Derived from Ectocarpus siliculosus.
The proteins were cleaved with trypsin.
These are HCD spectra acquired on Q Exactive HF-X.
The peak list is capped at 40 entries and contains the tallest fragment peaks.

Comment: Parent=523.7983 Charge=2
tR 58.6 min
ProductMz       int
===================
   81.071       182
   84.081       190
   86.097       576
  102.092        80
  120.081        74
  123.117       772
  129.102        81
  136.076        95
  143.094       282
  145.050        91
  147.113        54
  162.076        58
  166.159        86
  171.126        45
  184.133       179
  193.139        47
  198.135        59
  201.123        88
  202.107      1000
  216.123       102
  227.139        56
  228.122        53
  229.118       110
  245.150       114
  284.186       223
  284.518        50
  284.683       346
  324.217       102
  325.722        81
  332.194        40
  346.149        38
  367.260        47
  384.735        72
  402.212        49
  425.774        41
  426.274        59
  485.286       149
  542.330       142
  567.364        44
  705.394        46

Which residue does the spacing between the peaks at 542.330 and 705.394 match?
Gap of 163.064 observed, consistent with residue mass 163.063 for tyrosine (Y).

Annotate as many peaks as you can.
147.113 → y1+ +K
332.194 → y3+ +QG
542.330 → y5+ +PL
705.394 → y6+ +Y
229.118 → b2+ +ID
129.102 → y1-H2O+
201.123 → a2+
84.081 → immonium K-NH3
86.097 → immonium L/I
136.076 → immonium Y

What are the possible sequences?
IDIYPLQGK [0.99]

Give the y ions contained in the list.
y1, y3, y5 and y6.

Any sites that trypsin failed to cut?
None.

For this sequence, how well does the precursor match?
m/z calculated: 523.7977. Resulting error: +1.2 ppm.